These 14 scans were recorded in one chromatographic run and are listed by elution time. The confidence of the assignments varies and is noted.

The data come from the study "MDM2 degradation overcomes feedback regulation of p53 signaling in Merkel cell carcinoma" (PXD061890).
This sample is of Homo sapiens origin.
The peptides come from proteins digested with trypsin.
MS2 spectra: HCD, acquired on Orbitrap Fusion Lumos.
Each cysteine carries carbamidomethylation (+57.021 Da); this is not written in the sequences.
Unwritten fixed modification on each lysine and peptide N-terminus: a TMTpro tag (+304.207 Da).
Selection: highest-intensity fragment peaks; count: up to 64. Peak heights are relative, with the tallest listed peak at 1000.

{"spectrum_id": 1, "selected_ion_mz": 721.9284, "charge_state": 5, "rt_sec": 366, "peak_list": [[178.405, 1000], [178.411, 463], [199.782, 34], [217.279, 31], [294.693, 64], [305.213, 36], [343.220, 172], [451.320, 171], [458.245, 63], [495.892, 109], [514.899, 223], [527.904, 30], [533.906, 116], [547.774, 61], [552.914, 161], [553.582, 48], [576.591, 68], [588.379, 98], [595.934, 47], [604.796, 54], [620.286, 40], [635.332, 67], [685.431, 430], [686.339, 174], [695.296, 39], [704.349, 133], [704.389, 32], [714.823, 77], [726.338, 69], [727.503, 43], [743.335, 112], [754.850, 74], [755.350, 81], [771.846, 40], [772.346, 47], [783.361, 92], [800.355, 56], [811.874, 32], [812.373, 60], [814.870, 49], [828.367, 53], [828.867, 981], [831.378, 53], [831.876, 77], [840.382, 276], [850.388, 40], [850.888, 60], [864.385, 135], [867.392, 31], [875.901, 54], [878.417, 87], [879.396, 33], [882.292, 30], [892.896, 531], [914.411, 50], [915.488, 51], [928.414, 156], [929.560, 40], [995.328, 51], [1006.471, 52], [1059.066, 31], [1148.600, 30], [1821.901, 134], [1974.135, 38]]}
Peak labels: none
Best hit: unidentified

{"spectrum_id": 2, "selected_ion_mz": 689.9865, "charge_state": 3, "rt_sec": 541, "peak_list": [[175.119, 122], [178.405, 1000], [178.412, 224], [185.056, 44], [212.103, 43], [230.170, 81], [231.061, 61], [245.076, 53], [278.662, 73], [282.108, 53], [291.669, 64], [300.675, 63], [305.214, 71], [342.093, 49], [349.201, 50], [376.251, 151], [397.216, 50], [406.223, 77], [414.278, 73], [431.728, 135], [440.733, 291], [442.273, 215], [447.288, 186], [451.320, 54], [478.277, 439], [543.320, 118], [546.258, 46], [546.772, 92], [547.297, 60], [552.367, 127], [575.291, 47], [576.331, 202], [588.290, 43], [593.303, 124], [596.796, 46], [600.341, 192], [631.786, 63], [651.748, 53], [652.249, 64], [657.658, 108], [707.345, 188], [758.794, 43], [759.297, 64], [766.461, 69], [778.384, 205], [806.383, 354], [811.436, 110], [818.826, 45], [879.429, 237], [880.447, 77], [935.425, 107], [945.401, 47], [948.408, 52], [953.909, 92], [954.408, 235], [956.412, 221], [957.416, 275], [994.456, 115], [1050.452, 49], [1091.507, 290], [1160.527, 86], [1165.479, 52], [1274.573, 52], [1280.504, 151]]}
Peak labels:
intact tag: 305.21
b(1): 376.25
b(2): 447.29
y(1): 451.32
y(2): 552.37
b(3): 576.33
y(8)^2+: 631.79
y(4): 766.46
a(5): 778.38
b(5): 806.38
b(6): 935.43
b(7): 1050.45
b(8): 1165.48
Best hit: AAEDDEDDDVDTK + a sodium ion in place of a proton (+21.982 Da) (site open) (90%)

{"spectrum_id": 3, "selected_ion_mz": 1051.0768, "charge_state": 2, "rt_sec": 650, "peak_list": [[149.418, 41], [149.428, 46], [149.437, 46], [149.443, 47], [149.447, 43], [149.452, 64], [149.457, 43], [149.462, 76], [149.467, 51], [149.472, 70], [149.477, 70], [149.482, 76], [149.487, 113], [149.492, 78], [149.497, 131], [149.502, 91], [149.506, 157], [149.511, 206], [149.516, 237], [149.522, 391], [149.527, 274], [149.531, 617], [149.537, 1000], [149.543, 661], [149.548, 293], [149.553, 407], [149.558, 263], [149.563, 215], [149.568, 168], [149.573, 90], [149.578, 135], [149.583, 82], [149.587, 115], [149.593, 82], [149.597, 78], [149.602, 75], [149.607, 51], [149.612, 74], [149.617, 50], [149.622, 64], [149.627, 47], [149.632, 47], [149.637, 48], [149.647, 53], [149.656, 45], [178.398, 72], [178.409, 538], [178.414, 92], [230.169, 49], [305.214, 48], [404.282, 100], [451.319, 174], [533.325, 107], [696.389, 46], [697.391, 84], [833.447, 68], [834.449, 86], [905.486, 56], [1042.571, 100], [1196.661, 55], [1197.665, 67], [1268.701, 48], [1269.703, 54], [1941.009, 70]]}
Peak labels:
intact tag: 305.21
b(1): 404.28
y(1): 451.32
b(2): 533.33
b(3): 696.39
b(3) M+1: 697.39
b(4): 833.45
b(4) M+1: 834.45
Best hit: VEYHAGGSTQNSIK selected as M+2 (65%)

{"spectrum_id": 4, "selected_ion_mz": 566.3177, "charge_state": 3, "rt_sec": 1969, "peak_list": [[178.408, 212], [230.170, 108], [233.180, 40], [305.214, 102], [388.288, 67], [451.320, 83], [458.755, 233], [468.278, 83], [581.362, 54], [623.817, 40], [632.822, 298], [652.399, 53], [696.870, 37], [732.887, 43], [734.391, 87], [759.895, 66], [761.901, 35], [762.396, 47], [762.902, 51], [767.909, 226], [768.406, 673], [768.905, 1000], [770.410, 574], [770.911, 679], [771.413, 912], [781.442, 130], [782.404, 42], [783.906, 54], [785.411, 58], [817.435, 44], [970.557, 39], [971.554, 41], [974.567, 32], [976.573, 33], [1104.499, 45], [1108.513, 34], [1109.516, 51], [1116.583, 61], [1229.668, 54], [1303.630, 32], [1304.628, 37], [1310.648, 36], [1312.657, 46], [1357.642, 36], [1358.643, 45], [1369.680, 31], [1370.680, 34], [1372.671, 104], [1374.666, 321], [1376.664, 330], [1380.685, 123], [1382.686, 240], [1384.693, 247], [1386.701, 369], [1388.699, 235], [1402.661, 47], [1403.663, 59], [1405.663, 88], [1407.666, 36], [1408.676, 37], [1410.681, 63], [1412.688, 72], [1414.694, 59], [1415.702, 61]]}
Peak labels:
intact tag: 305.21
y(1): 451.32
y(6)^2+: 458.76
b(1): 468.28
b(2): 581.36
b(3): 652.40
b(4): 781.44
y(5): 817.44
y(8): 1116.58
y(9): 1229.67
Best hit: YLAEVASGEK, carrying a sodium ion in place of a proton (+21.982 Da) at an undetermined site (40%)

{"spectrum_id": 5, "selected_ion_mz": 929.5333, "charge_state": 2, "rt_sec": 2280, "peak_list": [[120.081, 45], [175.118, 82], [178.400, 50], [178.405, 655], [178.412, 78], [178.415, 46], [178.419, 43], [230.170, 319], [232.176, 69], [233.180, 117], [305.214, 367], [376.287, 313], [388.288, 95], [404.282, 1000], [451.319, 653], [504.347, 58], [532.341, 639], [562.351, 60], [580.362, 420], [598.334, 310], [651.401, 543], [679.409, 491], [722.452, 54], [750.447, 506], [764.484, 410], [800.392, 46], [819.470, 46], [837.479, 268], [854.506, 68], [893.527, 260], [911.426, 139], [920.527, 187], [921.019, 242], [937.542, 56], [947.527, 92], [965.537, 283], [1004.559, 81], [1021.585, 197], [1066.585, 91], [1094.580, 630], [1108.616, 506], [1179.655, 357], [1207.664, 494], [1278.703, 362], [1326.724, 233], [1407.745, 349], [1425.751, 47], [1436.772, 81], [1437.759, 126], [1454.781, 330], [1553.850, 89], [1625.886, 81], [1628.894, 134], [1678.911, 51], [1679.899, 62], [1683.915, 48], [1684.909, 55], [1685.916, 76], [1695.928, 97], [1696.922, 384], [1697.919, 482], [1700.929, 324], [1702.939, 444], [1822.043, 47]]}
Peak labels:
immonium F: 120.08
intact tag: 305.21
a(1): 376.29
b(1): 404.28
y(1): 451.32
a(2): 504.35
b(2): 532.34
y(2)-H2O: 562.35
y(2): 580.36
y(3): 651.40
b(3): 679.41
a(4): 722.45
b(4): 750.45
y(4): 764.48
b(5)-H2O: 819.47
b(5): 837.48
y(5): 893.53
precursor-H2O^2+: 920.53
precursor-NH3^2+: 921.02
a(6): 937.54
b(6)-H2O: 947.53
b(6): 965.54
y(6)-NH3: 1004.56
y(6): 1021.59
a(7): 1066.59
b(7): 1094.58
y(7): 1108.62
y(8): 1179.66
b(8): 1207.66
b(9): 1278.70
y(9): 1326.72
b(10): 1407.75
y(10)-H2O: 1436.77
y(10)-NH3: 1437.76
y(10): 1454.78
Best hit: VQFASQEIAEK (50%); alternatively VQFASQELAEK (50%)

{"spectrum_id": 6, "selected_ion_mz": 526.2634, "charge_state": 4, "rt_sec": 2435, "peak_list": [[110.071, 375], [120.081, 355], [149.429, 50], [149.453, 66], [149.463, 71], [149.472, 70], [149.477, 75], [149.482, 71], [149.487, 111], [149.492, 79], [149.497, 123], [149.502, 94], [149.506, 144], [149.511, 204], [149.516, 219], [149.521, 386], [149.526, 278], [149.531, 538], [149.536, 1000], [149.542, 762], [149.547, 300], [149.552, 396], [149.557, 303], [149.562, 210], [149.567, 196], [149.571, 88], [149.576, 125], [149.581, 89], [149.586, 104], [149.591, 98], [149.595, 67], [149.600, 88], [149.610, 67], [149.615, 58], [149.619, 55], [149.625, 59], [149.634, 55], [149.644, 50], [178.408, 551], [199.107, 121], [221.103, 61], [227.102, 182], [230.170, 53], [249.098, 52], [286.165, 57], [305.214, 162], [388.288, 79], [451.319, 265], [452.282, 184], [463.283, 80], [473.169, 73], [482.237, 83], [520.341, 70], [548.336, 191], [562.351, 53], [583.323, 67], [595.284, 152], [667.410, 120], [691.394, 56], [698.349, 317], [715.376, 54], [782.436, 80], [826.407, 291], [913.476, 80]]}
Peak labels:
immonium H: 110.07
immonium F: 120.08
intact tag: 305.21
y(1): 451.32
b(1): 452.28
internal PEMD: 473.17
b(5)^2+: 482.24
y(2): 520.34
b(2): 583.32
b(7)^2+: 595.28
y(3): 667.41
b(3): 698.35
y(4): 782.44
b(4): 826.41
y(5): 913.48
Best hit: FMDQHPEMDFS[Dehydrated]K (85%)

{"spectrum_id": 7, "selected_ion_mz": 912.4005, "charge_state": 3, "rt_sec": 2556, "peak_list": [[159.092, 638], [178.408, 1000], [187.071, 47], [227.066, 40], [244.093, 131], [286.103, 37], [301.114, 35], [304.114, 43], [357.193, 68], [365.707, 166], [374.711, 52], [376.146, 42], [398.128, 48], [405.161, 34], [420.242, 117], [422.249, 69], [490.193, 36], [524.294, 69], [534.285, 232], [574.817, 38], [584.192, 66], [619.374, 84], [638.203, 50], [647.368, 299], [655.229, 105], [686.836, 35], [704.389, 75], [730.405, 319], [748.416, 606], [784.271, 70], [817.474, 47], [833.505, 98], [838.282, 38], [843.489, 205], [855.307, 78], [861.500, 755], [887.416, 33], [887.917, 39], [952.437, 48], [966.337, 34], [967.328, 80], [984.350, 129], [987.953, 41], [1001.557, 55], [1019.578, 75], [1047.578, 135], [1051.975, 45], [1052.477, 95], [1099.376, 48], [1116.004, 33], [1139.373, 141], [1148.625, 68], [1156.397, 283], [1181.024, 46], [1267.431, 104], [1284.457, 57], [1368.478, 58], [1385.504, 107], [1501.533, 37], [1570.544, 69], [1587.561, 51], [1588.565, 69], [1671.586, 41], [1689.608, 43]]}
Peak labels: none
Best hit: not identified

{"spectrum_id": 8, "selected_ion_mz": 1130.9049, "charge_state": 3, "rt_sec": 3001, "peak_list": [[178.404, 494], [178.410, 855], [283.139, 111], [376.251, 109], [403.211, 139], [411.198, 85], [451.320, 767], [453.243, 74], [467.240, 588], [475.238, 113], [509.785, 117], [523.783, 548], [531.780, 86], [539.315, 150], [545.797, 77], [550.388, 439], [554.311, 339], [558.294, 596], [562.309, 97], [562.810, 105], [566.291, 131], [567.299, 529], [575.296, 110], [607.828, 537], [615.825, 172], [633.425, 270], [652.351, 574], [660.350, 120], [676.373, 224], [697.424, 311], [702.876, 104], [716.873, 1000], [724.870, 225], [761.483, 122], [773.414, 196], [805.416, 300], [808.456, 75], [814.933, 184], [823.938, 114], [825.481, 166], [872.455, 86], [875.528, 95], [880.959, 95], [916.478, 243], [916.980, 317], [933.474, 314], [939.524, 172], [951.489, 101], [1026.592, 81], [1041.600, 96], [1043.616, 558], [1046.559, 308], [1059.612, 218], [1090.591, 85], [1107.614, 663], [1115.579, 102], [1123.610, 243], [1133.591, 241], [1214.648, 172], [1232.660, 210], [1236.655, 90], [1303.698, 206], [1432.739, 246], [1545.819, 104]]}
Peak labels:
internal PAN: 283.14
b(1): 376.25
b(4)^2+: 403.21
internal PANQ: 411.20
y(1): 451.32
b(5)^2+: 467.24
b(6)^2+: 523.78
b(2): 539.32
y(2): 550.39
b(7)-H2O^2+: 558.29
y(7)^2+: 562.31
y(7)^2+ M+1: 562.81
b(7)^2+: 567.30
b(8)-H2O^2+: 607.83
b(9)^2+: 652.35
b(3): 676.37
b(10)^2+: 716.87
b(11)^2+: 773.41
b(4): 805.42
b(12)-H2O^2+: 814.93
b(12)^2+: 823.94
b(13)-NH3^2+: 872.46
b(13)^2+: 880.96
b(14)^2+: 916.48
b(14)^2+ M+1: 916.98
b(5): 933.47
b(6): 1046.56
b(7)-H2O: 1115.58
y(7): 1123.61
b(7): 1133.59
b(8)-H2O: 1214.65
b(8): 1232.66
b(9): 1303.70
b(10): 1432.74
b(11): 1545.82
Best hit: AYHEQLSVAEITNACFEPANQM[Dioxidation]VK (85%)

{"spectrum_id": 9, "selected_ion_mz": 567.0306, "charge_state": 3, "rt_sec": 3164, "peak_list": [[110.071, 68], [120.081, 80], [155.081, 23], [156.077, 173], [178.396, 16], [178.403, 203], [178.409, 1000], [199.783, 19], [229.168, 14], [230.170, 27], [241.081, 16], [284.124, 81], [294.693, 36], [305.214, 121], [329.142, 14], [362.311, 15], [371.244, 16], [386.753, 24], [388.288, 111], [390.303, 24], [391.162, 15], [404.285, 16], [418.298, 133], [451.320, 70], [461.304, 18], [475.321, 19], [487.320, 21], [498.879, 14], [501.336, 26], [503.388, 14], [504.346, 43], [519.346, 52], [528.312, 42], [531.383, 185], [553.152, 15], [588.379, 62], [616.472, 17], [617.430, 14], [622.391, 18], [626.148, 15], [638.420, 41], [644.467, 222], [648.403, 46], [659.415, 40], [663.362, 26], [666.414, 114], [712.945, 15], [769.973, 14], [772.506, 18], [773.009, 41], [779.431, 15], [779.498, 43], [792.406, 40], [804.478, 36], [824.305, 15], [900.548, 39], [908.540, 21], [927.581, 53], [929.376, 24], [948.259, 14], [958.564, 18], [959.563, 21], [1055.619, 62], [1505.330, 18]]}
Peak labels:
immonium H: 110.07
y(1): 156.08
internal PGE: 284.12
y(2)^2+: 294.69
intact tag: 305.21
y(4)^2+: 386.75
a(1): 390.30
b(1): 418.30
a(2): 503.39
y(7)^2+: 528.31
b(2): 531.38
y(2): 588.38
a(3): 616.47
internal LAK: 617.43
b(3): 644.47
y(3): 659.42
y(4): 772.51
internal PGELAK: 900.55
b(6): 927.58
y(6): 958.56
y(6) M+1: 959.56
y(7): 1055.62
Best hit: LLLPGELAKH (99%)
Peptide ends: one end was not made by the enzyme

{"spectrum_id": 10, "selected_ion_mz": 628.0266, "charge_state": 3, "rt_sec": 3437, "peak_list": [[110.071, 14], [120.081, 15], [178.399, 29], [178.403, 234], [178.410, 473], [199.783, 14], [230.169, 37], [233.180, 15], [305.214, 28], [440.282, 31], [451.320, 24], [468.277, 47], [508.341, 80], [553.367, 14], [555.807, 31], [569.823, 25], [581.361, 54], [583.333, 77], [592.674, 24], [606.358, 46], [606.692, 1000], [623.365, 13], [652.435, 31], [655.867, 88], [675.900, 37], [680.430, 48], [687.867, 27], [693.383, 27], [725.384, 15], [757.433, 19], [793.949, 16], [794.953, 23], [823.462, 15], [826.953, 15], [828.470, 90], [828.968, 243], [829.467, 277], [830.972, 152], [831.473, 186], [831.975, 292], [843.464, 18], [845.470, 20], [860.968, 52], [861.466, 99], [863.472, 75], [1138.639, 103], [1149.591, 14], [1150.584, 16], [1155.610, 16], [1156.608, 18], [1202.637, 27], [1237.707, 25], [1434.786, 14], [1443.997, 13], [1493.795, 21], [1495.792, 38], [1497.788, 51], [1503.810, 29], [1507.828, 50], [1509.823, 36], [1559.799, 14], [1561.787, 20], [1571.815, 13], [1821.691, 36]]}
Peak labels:
intact tag: 305.21
a(1): 440.28
y(1): 451.32
b(1): 468.28
y(2): 508.34
a(2): 553.37
b(2): 581.36
precursor-CH4SO^3+: 606.69
a(3): 652.44
b(3): 680.43
y(5): 845.47
b(7): 1138.64
y(8): 1202.64
b(8): 1237.71
Best hit: YIVPM[Oxidation]LTVDGK with a sodium ion in place of a proton (+21.982 Da); the site is not settled (40%)

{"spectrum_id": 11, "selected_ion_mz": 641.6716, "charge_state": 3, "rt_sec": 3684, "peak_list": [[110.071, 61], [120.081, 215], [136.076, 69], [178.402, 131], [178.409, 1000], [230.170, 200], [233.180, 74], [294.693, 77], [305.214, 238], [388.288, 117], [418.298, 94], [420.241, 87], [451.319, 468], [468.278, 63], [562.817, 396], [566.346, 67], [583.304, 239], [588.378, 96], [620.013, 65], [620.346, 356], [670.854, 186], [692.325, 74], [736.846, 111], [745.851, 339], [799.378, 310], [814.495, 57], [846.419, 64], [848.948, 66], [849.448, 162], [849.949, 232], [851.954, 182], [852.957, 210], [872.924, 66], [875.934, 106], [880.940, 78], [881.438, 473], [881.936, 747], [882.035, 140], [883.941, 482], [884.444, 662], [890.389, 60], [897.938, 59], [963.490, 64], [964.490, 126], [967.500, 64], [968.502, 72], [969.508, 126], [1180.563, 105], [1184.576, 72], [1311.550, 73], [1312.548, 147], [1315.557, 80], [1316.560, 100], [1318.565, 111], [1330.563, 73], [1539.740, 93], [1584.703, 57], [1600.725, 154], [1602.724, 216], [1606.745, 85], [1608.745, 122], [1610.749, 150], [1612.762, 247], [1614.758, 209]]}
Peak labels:
immonium F: 120.08
immonium Y: 136.08
intact tag: 305.21
y(1): 451.32
b(1): 468.28
y(6)^2+: 562.82
b(2): 583.30
y(8)^2+: 670.85
b(4): 799.38
y(4): 814.50
Best hit: YDTDFYILDK plus a sodium ion in place of a proton (+21.982 Da), site not determined (90%)

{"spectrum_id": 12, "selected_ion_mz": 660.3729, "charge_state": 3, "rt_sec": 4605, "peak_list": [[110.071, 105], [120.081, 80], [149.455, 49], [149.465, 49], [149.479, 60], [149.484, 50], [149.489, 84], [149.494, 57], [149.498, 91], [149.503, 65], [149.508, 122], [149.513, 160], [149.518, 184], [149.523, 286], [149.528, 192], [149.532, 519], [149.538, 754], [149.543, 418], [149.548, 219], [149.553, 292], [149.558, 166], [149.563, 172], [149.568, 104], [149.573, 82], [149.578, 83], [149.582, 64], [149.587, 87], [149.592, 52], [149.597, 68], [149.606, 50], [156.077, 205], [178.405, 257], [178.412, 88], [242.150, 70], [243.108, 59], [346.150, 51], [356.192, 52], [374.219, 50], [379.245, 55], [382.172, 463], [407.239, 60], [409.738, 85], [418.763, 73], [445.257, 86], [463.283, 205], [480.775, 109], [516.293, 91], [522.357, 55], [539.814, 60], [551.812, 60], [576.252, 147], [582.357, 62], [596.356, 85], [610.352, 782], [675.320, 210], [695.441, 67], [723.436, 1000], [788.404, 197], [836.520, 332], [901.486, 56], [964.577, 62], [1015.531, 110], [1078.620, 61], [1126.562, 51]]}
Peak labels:
immonium H: 110.07
immonium F: 120.08
y(1): 156.08
internal LQ: 242.15
internal QN: 243.11
internal LQN: 356.19
y(3): 382.17
internal LVGH: 407.24
b(2): 463.28
y(5): 576.25
a(3): 582.36
b(3): 610.35
y(6): 675.32
a(4): 695.44
b(4): 723.44
y(7): 788.40
b(5): 836.52
y(8): 901.49
b(6): 964.58
y(9): 1015.53
b(7): 1078.62
y(10)-NH3: 1126.56
Best hit: SAFLLQNLLVGHPEH (99%)
Peptide ends: one end was not made by the enzyme

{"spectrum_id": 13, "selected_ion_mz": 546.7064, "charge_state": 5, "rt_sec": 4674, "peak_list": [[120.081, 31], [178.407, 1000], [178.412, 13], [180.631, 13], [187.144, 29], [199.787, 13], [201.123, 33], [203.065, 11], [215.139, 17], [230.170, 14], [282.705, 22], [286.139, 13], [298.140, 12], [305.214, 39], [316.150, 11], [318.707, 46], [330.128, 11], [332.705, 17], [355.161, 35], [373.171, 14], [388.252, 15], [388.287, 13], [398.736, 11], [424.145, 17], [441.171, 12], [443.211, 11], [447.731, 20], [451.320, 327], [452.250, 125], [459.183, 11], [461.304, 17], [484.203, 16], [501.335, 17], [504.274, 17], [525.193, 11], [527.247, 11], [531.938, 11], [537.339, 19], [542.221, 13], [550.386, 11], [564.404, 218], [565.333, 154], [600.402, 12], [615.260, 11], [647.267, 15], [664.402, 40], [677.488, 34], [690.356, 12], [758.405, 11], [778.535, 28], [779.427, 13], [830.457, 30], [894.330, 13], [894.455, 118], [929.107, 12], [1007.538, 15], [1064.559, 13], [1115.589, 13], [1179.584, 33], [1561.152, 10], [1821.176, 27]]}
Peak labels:
y(2)^2+: 282.71
internal DIG: 286.14
internal DVT-H2O: 298.14
intact tag: 305.21
internal DVT: 316.15
internal VDD: 330.13
internal GDVT: 373.17
internal LVDD: 443.21
y(1): 451.32
b(1): 452.25
b(2)-CH4SO: 501.34
a(2): 537.34
y(2): 564.40
b(2): 565.33
b(3)-CH4SO: 600.40
b(3): 664.40
y(3): 677.49
y(4): 778.54
b(4): 779.43
b(5)-CH4SO: 830.46
b(5): 894.46
b(6): 1007.54
b(7): 1064.56
b(8)-CH4SO: 1115.59
b(8): 1179.58
Best hit: M[Oxidation]LVDDIGDVTITNDGATILK selected as M+1 (99%)

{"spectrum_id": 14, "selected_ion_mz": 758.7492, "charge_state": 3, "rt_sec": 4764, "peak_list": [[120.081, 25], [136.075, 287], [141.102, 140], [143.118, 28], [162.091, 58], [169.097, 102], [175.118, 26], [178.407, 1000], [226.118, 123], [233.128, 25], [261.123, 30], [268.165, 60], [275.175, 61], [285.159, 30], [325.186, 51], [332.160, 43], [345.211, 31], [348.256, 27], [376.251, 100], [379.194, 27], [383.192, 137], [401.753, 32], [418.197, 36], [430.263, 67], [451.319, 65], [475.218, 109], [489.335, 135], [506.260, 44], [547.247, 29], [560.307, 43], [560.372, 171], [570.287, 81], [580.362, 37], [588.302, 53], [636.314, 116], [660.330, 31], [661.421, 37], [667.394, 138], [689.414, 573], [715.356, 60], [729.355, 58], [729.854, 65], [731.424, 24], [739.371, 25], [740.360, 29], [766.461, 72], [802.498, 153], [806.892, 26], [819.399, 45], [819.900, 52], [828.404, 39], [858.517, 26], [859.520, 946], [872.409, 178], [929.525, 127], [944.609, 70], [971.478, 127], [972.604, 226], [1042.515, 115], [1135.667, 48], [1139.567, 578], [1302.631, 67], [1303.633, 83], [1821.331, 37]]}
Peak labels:
immonium Y: 136.08
internal PA-CO: 141.10
internal PA: 169.10
y(1): 175.12
internal YP-CO: 233.13
internal YP: 261.12
internal PAV: 268.17
internal YPA: 332.16
a(1): 348.26
b(1): 376.25
y(7)^2+: 379.19
internal PAVD: 383.19
b(2): 489.34
y(5): 547.25
b(3): 560.37
y(11)^2+: 570.29
y(6): 660.33
a(4): 661.42
b(4): 689.41
y(7)-H2O: 739.37
y(7)-NH3: 740.36
b(5): 802.50
b(6): 859.52
y(8): 872.41
a(7): 944.61
y(9): 971.48
b(7): 972.60
y(10): 1042.52
b(8): 1135.67
y(11): 1139.57
y(12): 1302.63
y(12) M+1: 1303.63
Best hit: AIAELGIYPAVDPLDST[Dehydrated]SR (35%); alternatively AIAELGIYPAVDPLDS[Dehydrated]TSR (20%); alternatively AIAELGIYPAVDPLDSTS[Dehydrated]R (20%); alternatively AIAELGIYPAVDPLD[Dehydrated]STSR (20%)